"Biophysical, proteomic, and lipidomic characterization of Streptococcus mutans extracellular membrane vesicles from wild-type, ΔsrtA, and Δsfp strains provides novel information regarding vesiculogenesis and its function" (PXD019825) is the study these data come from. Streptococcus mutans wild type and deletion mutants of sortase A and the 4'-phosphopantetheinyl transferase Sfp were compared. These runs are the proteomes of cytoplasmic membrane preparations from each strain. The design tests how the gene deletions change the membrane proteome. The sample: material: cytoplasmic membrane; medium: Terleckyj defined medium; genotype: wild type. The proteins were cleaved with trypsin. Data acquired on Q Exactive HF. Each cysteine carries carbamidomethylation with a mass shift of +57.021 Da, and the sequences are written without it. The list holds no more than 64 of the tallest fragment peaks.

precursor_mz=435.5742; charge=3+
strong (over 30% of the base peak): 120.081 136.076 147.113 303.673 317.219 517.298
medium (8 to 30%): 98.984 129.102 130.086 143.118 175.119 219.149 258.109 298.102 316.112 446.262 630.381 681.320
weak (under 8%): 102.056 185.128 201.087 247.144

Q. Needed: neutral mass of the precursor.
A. 1303.701 Da, the result of (m/z minus 1.00728) times 3.

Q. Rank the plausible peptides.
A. FVEEGLIAEGIK
Confidence in the match: 99%

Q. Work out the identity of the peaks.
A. 120.081: immonium F | 517.298: y5 | 147.113: y1 | 317.219: y3 | 129.102: y1-H2O | 258.109: internal-AEG | 630.381: y6 | 219.149: a2 | 316.112: internal-EEG | 446.262: y4 | 130.086: y1-NH3 | 298.102: internal-EEG-H2O | 102.056: immonium E | 185.128: internal-IA | 247.144: b2 | 201.087: internal-AE

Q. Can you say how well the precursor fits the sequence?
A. The m/z should be 435.5747 in theory, so the error is -1.2 ppm.